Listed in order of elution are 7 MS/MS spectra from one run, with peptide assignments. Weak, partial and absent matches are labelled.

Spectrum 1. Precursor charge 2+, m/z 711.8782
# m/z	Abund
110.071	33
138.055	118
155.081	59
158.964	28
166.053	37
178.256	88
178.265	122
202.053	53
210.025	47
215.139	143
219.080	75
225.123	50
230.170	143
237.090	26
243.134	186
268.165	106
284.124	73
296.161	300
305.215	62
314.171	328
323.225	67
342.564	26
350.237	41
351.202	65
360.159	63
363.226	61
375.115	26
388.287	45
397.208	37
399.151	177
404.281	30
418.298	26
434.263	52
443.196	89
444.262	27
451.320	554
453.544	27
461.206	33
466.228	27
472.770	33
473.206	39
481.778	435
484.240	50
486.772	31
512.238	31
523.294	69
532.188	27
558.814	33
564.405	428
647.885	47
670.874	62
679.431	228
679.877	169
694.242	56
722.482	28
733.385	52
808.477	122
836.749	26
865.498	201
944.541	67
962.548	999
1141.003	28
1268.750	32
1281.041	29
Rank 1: ELAM[+15.9949]PGEDLK[+304.2071]
Estimated probability: 99%
Not ruled out: -
Precursor mass error: +1.5 ppm
Peak annotations: internal PG (155.081); a2 (215.139); internal AM[+15.9949] (219.080); b2-H2O (225.123); b2 (243.134); internal PGE (284.124); b3-H2O (296.161); cleaved tag (305.215); b3 (314.171); b4-CH4SO (397.208); internal PGED (399.151); b4-H2O (443.196); y1 (451.320); b4 (461.206); y6-H2O^2 (472.770); y6^2 (481.778); internal PGEDL (512.238); y2 (564.405); y3 (679.431); precursor-CH4SO^2 (679.877); y4 (808.477); y5 (865.498); y6-H2O (944.541); y6 (962.548)

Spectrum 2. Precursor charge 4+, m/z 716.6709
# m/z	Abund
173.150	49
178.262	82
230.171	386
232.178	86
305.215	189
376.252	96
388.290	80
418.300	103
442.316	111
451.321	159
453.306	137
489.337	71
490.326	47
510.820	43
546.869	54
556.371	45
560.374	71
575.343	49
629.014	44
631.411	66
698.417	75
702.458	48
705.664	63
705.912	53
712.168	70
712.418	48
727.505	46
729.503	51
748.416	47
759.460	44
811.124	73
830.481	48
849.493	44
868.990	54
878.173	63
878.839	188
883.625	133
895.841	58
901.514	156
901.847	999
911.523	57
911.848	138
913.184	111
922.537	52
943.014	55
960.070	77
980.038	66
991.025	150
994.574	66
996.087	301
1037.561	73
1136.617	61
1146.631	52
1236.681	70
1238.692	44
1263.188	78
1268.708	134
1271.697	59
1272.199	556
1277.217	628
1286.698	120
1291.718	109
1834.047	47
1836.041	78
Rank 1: [+304.2071]-IK[+304.2071]ELTYQTEEDK[+304.2071]K[+304.2071] with a sodium ion in place of a proton (+21.982 Da); the site is not settled
Estimated probability: 40%
Not ruled out: -
Peak annotations: cleaved tag (305.215); b1 (418.300); y2^2 (442.316); y1 (451.321); b3^2 (490.326); b4^2 (546.869); y10^3 (629.014); precursor-H2O^4 (712.168); precursor-NH3^4 (712.418); b9^2 (868.990); y2 (883.625); y10^2 (943.014); b11^2 (991.025)

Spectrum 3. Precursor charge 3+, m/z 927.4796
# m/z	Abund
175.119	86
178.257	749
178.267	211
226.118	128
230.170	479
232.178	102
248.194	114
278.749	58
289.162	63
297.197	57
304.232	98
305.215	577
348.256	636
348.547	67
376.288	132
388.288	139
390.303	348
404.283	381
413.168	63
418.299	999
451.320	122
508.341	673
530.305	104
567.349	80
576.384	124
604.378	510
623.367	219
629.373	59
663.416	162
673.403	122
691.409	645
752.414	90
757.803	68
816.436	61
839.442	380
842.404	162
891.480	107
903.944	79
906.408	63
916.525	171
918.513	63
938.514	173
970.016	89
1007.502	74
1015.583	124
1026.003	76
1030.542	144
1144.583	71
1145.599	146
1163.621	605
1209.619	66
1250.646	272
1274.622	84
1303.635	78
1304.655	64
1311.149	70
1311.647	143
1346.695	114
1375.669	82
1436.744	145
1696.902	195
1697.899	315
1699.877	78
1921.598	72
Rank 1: [+304.2071]-VYC[+57.0215]DMK[+304.2071]TENGGWTVIQNR at M+1
Estimated probability: 75%
Not ruled out: [+304.2071]-VYC[+57.0215]DMK[+304.2071]TEN[+0.9840]GGWTVIQNR (15%)
The extra dalton could be deamidation or an isotope peak.
Peak annotations, assuming the first: y1 (175.119); y2 (289.162); cleaved tag (305.215); a1 (376.288); b1 (404.283); y4 (530.305); b2 (567.349); y5 (629.373); b4 (842.404); y9 (1030.542); y10 (1144.583)

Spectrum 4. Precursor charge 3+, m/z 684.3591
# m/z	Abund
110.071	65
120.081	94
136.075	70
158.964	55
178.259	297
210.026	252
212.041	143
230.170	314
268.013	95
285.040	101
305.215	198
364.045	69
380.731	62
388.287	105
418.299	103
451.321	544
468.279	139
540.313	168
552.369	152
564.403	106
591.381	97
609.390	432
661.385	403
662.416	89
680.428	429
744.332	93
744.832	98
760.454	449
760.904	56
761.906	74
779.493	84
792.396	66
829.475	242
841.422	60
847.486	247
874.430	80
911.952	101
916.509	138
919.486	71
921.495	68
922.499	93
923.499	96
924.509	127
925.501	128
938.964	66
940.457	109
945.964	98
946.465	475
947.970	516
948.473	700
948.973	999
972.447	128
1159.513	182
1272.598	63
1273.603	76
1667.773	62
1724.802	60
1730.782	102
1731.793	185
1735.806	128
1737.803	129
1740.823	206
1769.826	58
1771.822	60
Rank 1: unidentified

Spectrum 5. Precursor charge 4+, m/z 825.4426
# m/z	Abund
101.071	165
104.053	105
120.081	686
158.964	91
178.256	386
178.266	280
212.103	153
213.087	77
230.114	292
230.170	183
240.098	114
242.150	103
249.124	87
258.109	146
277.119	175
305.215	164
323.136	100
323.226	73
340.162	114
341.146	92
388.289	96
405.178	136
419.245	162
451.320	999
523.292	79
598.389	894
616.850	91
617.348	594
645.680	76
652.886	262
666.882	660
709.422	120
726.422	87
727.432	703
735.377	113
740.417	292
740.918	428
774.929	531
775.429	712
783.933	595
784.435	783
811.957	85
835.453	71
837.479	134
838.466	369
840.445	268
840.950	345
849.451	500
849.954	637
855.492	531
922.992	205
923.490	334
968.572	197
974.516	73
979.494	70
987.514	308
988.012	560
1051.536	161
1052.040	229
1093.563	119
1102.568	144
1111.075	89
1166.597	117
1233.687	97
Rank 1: K[+304.2071]RIEGGSSNVFSMFEQTQIQEFK[+304.2071]
Estimated probability: 95%
Not ruled out: -
Precursor mass error: +3.0 ppm
Peak annotations: imm. Q (101.071); imm. M (104.053); imm. F (120.081); internal QT-H2O (212.103); internal QT (230.114); internal EQ-H2O (240.098); internal QI (242.150); internal FE-CO (249.124); internal EQ (258.109); internal FE (277.119); cleaved tag (305.215); internal FEQ (405.178); y4-H2O^2 (419.245); y1 (451.320); y2 (598.389); b9^2 (617.348); b10^2 (666.882); y3-H2O (709.422); y3 (727.432); b11^2 (740.417); b11^2 13C (740.918); b12-H2O^2 (774.929); b12-H2O^2 13C (775.429); b12^2 (783.933); b12^2 13C (784.435); y4-H2O (837.479); y4-NH3 (838.466); b13-H2O^2 (840.445); b13-H2O^2 13C (840.950); b13^2 (849.451); b13^2 13C (849.954); y4 (855.492); b14^2 (922.992); b14^2 13C (923.490); y5 (968.572); b15^2 (987.514); b15^2 13C (988.012); b16^2 (1051.536); b16^2 13C (1052.040); b9 (1233.687)

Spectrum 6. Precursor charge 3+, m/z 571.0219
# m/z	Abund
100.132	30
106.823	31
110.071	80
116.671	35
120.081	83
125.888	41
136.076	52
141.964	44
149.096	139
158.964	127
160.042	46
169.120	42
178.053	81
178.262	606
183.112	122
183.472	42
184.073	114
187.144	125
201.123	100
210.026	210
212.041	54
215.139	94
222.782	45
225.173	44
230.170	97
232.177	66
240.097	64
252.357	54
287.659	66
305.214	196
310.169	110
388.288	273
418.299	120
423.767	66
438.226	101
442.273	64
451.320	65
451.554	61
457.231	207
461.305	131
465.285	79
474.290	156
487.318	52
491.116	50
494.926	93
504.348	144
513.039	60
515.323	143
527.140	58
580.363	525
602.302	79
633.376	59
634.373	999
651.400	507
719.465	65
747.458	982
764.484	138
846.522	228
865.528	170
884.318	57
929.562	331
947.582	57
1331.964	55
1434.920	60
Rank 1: [+304.2071]-LSEIVTLAK[+304.2071]E
Estimated probability: 99%
Not ruled out: -
Precursor mass error: +0.8 ppm | Specificity: one end was not made by the enzyme
Peak annotations: internal VT-H2O (183.112); internal TL-CO (187.144); internal VT (201.123); internal TL (215.139); cleaved tag (305.214); b1 (418.299); y6-NH3^2 (474.290); b2-H2O (487.318); internal AK[+304.2071] (504.348); y2 (580.363); b3 (634.373); y3 (651.400); a4 (719.465); b4 (747.458); y4 (764.484); b5 (846.522); y5 (865.528); b6-H2O (929.562); b6 (947.582)

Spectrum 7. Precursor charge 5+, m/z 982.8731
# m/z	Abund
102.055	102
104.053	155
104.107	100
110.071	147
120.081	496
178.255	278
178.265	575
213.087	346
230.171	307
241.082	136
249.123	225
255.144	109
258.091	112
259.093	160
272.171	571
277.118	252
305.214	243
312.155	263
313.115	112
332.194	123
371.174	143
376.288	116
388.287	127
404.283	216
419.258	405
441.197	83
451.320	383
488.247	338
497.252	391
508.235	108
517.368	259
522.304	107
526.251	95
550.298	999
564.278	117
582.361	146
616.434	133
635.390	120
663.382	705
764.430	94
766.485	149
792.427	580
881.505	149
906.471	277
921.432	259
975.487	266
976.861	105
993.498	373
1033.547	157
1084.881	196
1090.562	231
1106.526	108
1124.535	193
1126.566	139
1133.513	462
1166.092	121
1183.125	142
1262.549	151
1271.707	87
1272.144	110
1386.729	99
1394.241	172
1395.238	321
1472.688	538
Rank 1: [+304.2071]-NMIENSMFEEEPDVVDLAK[+304.2071]EPC[+57.0215]LHPLEPDEVEYEPR at M+2
Estimated probability: 90%
Not ruled out: -
Peak annotations: imm. E (102.055); imm. M (104.053); imm. H (110.071); imm. F (120.081); internal PD (213.087); internal EE-H2O (241.082); internal FE-CO (249.123); y2-NH3 (255.144); internal PC[+57.0215] (258.091); internal EE (259.093); y2 (272.171); internal FE (277.118); cleaved tag (305.214); internal PDV (312.155); internal PC[+57.0215]L (371.174); b1 (419.258); internal EPDV (441.197); internal PC[+57.0215]LH (508.235); a2 (522.304); internal PDVVD (526.251); b2 (550.298); y4 (564.278); a3 (635.390); b3 (663.382); a4 (764.430); b4 (792.427); b5 (906.471); y7 (921.432); b6-H2O (975.487); b6 (993.498); b7-H2O (1106.526); b7 (1124.535); y9 (1133.513); y10 (1262.549); y12 (1472.688)

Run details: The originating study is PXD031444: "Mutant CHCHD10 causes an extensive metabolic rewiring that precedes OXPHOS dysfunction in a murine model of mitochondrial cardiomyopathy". The material is from Mus musculus. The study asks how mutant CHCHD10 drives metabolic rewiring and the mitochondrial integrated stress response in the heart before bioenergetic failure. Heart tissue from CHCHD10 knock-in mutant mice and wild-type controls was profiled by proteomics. Sample conditions: material: heart. Proteins were subjected to digestion with trypsin. Tandem mass spectra were obtained on Orbitrap Fusion Lumos by means of HCD fragmentation.